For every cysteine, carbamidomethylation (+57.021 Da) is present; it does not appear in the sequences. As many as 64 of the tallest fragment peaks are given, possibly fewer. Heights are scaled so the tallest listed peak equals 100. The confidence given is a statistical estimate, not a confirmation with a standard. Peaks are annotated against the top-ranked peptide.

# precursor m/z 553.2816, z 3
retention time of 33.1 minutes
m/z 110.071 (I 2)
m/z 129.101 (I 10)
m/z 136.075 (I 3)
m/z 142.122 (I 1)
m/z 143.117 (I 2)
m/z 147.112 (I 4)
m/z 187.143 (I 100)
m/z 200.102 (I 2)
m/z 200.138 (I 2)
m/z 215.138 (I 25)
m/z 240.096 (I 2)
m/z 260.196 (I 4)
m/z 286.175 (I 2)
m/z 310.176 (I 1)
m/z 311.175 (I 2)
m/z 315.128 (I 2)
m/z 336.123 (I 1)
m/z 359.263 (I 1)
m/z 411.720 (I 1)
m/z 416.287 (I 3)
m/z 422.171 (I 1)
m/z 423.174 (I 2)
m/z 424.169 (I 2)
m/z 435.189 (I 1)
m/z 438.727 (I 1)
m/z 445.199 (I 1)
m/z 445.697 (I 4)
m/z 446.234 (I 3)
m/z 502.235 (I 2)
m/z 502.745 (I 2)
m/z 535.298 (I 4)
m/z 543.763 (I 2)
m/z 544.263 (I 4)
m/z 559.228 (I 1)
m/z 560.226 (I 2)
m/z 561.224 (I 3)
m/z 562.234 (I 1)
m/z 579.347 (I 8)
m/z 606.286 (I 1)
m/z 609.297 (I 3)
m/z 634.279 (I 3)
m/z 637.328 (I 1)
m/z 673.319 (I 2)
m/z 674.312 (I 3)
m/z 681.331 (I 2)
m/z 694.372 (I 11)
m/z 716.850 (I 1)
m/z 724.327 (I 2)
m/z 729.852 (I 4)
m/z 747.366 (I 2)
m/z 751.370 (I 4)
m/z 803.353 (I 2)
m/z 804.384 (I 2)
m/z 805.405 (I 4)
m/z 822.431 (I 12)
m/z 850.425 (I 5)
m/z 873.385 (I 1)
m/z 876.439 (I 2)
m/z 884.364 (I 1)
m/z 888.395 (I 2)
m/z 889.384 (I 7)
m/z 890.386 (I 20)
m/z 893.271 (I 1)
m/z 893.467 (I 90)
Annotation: y4+ at 446.234, y5+ at 609.297, y6+ at 724.327, y7+ at 884.364, y12++ at 681.331, y13++ at 729.852, b2+ at 200.138, Y immonium at 136.075
Rank 1: AKPPPLGLCDYPSSR
Reliability: favoured, 75%
Neutral mass: 1656.823 Da

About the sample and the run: The sample comes from Homo sapiens. Digestion enzyme: trypsin. Instrument used: Orbitrap Exploris 480. Fragmentation used: HCD.